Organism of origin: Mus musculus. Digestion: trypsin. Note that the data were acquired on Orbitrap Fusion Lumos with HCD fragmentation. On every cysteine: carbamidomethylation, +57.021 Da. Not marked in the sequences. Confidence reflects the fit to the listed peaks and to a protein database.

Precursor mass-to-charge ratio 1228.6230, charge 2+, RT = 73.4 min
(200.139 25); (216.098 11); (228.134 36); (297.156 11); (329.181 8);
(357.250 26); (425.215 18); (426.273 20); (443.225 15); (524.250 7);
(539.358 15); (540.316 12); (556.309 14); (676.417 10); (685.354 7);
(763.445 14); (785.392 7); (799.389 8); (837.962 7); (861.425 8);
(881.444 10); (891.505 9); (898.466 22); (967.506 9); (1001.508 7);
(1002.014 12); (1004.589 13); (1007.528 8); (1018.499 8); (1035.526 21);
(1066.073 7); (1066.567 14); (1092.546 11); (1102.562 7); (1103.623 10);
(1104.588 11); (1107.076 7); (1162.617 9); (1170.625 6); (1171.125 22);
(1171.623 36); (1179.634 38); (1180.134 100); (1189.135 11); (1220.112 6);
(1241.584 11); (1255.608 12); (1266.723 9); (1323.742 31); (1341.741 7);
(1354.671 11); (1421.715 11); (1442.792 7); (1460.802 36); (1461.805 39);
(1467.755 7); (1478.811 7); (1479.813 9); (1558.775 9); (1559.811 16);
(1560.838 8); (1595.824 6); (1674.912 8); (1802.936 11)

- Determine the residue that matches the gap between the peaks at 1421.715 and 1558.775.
  Gap of 137.060 observed, consistent with residue mass 137.059 for histidine (H).

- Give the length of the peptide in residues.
  21 amino acid residues.

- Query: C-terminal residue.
  Lysine, i.e. K.

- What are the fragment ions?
  1180.13 parent-H3PO4^2+ M+1
1461.81 y13-H3PO4 M+1
1179.63 parent-H3PO4^2+
1460.80 y13-H3PO4
228.13 b2
1323.74 y12-H3PO4
357.25 y3
200.14 a2
898.47 b8
1035.53 b9
426.27 y4-H3PO4
425.22 b4-H2O
539.36 y5-H3PO4
443.23 b4
556.31 b5
763.45 y7-H3PO4
1066.57 y19-H3PO4^2+ M+1
1004.59 y9-H3PO4
1255.61 b11
1002.01 b18-H3PO4^2+ M+1
1802.94 y16-H3PO4
1354.67 b12
1421.72 y12
216.10 int(SQ)
1092.55 b10
297.16 b3-H2O
881.44 b8-NH3
676.42 y6-H3PO4
1558.78 y13
1266.72 y11-H3PO4
891.51 y8-H3PO4
799.39 b7
1007.53 y17^2+
861.43 y7
329.18 int(LSQ)
1018.50 b9-NH3
1467.76 b13
1001.51 b18-H3PO4^2+
685.35 b6
524.25 y4
1102.56 y9
1066.07 y19-H3PO4^2+
1220.11 parent-NH3^2+
1595.82 b14

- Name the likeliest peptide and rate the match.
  {"NLSQIENVHGYVLQSHIS(+79.97)PLK": "99%"}

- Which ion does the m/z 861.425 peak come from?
  The peak at m/z 861.425 comes from y7, that is, the last 7 residues (SHISPLK), charge 1+.

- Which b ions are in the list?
  b2, b4, b5, b6, b7, b8, b9, b10, b11, b12, b13 and b14.

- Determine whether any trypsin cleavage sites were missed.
  Missed cleavages: none.